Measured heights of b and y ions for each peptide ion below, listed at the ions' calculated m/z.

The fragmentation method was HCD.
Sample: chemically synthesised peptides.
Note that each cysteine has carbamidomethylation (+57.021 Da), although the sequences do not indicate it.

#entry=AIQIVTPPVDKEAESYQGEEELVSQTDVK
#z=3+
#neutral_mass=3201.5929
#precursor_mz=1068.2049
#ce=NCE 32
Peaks
(147.113,100) y1
(185.128,190) b2
(246.181,160) y2
(313.187,999) b3
(361.208,80) y3
(426.271,450) b4
(462.256,140) y4
(525.340,210) b5
(590.314,90) y5
(626.387,130) b6
(677.346,529) y6
(776.415,220) y7
(871.454,120) b16^2
(889.499,130) y8
(1018.542,100) y9
(1085.013,40) y19^2
(1142.527,50) y20^2
(1147.584,110) y10
(1276.627,50) y11
(1289.114,559) y23^2
(1333.648,250) y12
(1339.638,170) y24^2
(1389.172,40) y25^2
(1445.714,70) y26^2
(1461.707,50) y13
(1624.770,40) y14
END

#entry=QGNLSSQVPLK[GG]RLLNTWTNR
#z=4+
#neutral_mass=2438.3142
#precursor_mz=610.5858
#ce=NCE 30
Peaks
(175.119,20) y1
(390.210,30) y3
(396.193,20) y6^2
(500.246,20) b5
(542.646,290) y12^3
(575.669,10) y13^3
(576.289,30) y4
(587.328,10) y9^2
(647.366,20) y15^3
(676.376,20) y16^3
(677.337,10) y5
(708.397,40) y10^2
(715.337,50) b7
(764.939,40) y11^2
(791.379,30) y6
(813.465,999) y12^2
(863.000,70) y13^2
(927.029,10) y14^2
(970.545,20) y15^2
(1014.061,20) y16^2
END

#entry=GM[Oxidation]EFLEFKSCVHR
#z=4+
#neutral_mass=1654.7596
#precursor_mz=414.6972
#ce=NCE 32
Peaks
(156.593,30) y2^2
(175.119,659) y1
(205.064,140) b2
(286.142,70) y4^2
(311.829,170) y7^3
(312.178,370) y2
(329.658,240) y5^2
(334.107,60) b3
(392.538,50) y9^3
(393.706,470) y6^2
(411.246,200) y3
(467.240,410) y7^2
(531.761,220) y8^2
(571.277,310) y4
(588.303,190) y9^2
(658.309,999) y5
(786.404,150) y6
(933.472,70) y7
END

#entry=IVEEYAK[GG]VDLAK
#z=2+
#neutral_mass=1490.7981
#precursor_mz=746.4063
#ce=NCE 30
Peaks
(147.113,180) y1
(213.160,919) b2
(218.150,190) y2
(331.234,170) y3
(342.202,330) b3
(429.756,40) y7^2
(446.261,360) y4
(471.245,220) b4
(511.287,220) y8^2
(545.329,440) y5
(575.809,50) y9^2
(634.308,50) b5
(640.330,240) y10^2
(689.864,270) y11^2
(705.345,60) b6
(787.467,519) y6
(858.504,819) y7
(947.483,40) b7
(1021.568,829) y8
(1046.552,30) b8
(1150.610,549) y9
(1161.579,30) b9
(1274.663,10) b10
(1279.653,999) y10
(1345.700,10) b11
(1378.721,90) y11
END

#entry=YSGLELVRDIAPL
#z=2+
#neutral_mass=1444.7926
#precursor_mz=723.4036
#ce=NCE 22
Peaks
(229.155,999) y2
(251.103,30) b2
(300.192,150) y3
(308.124,20) b3
(421.208,20) b4
(550.251,20) b5
(573.811,30) b10^2
(609.330,80) b11^2
(657.856,30) b12^2
(663.335,20) b6
(684.404,60) y6
(762.403,20) b7
(783.472,40) y7
(896.556,40) y8
(918.504,10) b8
(1025.599,50) y9
(1033.531,10) b9
(1146.615,90) b10
(1195.704,20) y11
(1217.652,529) b11
END

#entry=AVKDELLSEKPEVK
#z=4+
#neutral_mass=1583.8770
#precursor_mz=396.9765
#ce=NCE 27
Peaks
(147.113,160) y1
(171.113,70) b2
(236.642,20) y4^2
(246.181,340) y2
(272.142,30) b5^2
(272.820,20) y7^3
(299.208,20) b3
(300.689,50) y5^2
(310.515,40) y8^3
(328.684,10) b6^2
(365.211,40) y6^2
(375.224,20) y3
(408.727,999) y7^2
(414.235,70) b4
(465.269,430) y8^2
(472.277,509) y4
(505.287,70) y13^3
(521.811,30) y9^2
(543.277,430) b5
(586.332,20) y10^2
(600.372,220) y5
(643.846,100) y11^2
(656.361,340) b6
(707.893,50) y12^2
(729.414,90) y6
(816.446,180) y7
(929.530,20) y8
END

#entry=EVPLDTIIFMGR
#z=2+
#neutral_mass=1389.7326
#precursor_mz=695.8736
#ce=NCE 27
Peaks
(175.119,20) y1
(229.118,60) b2
(232.140,30) y2
(326.171,150) b3
(363.181,30) y3
(510.249,120) y4
(581.818,999) y10^2
(623.333,220) y5
(631.352,10) y11^2
(736.417,80) y6
(837.465,110) y7
(952.492,280) y8
(1065.576,80) y9
(1162.629,250) y10
END

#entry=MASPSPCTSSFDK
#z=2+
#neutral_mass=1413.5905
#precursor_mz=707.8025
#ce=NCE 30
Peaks
(147.113,60) y1
(203.085,310) b2
(262.140,60) y2
(290.117,290) b3
(409.208,40) y3
(471.205,699) y8^2
(474.202,40) b5
(496.240,50) y4
(514.721,200) y9^2
(563.248,549) y10^2
(583.272,80) y5
(606.764,390) y11^2
(642.282,10) y12^2
(684.320,100) y6
(844.351,110) y7
(941.403,999) y8
(1028.435,350) y9
(1125.488,609) y10
(1212.520,240) y11
(1283.557,70) y12
END

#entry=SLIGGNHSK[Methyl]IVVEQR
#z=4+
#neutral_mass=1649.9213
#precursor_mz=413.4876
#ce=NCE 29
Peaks
(175.119,40) y1
(201.123,120) b2
(303.178,150) y2
(370.552,30) y9^3
(408.567,20) y10^3
(427.574,40) y11^3
(432.220,70) y3
(446.581,300) y12^3
(484.276,160) y13^3
(486.795,70) y8^2
(511.293,10) b10^2
(531.289,140) y4
(555.325,80) y9^2
(612.346,30) y10^2
(630.357,110) y5
(640.857,120) y11^2
(669.368,999) y12^2
(725.910,20) y13^2
(743.441,50) y6
(885.552,20) y7
(972.584,30) y8
END

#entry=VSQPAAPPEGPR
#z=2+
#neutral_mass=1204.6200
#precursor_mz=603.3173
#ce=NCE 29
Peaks
(187.108,20) b2
(315.166,30) b3
(326.674,110) y6^2
(329.193,50) y3
(362.193,10) y7^2
(446.238,340) y9^2
(554.293,30) b6
(555.289,50) y5
(652.341,549) y6
(723.378,130) y7
(794.416,100) y8
(891.468,999) y9
(1019.527,10) y10
END

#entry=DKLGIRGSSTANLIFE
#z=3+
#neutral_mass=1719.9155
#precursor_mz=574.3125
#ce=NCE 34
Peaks
(148.060,470) y1
(244.129,50) b2
(295.129,999) y2
(357.213,40) b3
(508.280,40) b10^2
(543.799,130) b11^2
(600.820,879) b12^2
(657.362,500) b13^2
(682.862,20) y13^2
(713.904,60) b14^2
(1086.590,30) b11
(1200.633,90) b12
(1313.717,30) b13
END